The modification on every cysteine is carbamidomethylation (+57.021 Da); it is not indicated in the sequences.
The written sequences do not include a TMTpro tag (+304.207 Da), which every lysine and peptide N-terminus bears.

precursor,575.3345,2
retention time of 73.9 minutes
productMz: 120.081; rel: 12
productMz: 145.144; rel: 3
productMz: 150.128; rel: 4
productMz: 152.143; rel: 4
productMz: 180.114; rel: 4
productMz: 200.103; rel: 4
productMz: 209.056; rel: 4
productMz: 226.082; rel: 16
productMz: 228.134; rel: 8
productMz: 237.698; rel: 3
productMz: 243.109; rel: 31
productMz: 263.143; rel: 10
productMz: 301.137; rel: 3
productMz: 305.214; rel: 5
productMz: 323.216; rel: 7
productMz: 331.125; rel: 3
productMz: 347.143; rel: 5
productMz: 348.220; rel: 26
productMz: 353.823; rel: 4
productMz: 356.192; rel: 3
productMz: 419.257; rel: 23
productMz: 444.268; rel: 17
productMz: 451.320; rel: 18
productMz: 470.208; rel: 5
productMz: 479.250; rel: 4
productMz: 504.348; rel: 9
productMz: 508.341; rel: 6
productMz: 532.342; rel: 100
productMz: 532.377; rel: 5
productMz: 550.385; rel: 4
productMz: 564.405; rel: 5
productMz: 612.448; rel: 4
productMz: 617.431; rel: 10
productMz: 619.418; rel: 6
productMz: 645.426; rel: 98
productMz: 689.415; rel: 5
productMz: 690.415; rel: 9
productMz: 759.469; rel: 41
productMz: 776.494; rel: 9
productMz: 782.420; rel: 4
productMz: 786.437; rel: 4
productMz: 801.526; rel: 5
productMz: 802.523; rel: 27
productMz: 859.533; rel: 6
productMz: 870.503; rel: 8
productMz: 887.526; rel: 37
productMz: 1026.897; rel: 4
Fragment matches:
ion	m/z
y2 +ML	263.143
b1 +N	419.257
b2 +L	532.342
b3 +I	645.426
b4 +N	759.469
b5 +Q	887.526
b5-NH3	870.503
a2	504.348
a3	617.431
a5	859.533
int(IN)	228.134
int(NQ)	243.109
int(INQ)	356.192
intact tag	305.214
Assignment: NLINQML
Match confidence: fairly high, 95%
Molecular formula: C44[13C]7H89N11[15N]2O14S
Explained intensity: 62%
Backbone bonds with an ion: 5 of 6
Neutral mass: 1148.654 Da
Cleavage: one end was not made by the enzyme

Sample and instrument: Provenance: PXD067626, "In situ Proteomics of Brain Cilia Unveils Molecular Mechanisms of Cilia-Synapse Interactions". The sample is from Mus musculus. The peptides result from digestion with trypsin. The technique used to fragment the peptides was HCD.